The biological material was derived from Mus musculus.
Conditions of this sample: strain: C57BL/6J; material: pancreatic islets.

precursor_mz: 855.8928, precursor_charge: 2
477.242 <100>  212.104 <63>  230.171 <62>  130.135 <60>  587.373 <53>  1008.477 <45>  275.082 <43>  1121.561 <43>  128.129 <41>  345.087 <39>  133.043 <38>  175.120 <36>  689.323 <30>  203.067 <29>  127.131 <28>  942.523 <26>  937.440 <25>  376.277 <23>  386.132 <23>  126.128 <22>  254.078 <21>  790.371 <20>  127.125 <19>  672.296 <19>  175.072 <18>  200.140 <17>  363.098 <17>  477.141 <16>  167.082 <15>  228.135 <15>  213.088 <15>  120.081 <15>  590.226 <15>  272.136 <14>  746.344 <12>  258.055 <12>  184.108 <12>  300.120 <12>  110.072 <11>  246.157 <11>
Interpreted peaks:
120.08 → F immonium
133.04 → C(cam) immonium
175.07 → a2+
175.12 → y1+
200.14 → internal NI-CO
203.07 → b2+
213.09 → internal PN[+0.9840]
228.14 → internal NI
272.14 → y2-NH3+
275.08 → internal C[+57.0215]N
300.12 → internal PN[+0.9840]S
345.09 → b3-H2O+
363.10 → b3+
477.14 → b4+
477.24 → y4+
590.23 → b5+
672.30 → y6-NH3+
689.32 → y6+
746.34 → y13-NH3++
790.37 → y7+
937.44 → y8+
1008.48 → y9+
1121.56 → y10+
Top hit: DSC[+57.0215]NIIAFTPN[+0.9840]STNR (confidence 90%) or DSC[+57.0215]NIIAFTPNSTN[+0.9840]R (confidence 10%)
Modifications: carbamidomethylation on C3 and deamidation on N11; Formula: C70H111N21O27S; Precursor mass error: +1.8 ppm; Share of listed intensity explained: 56%; Protein: Transmembrane domain-containing protein TMIGD3 (Tmigd3, G3X8R9); Location: 55-69; Protein's organism: Mus musculus; Neutral mass: 1709.771 Da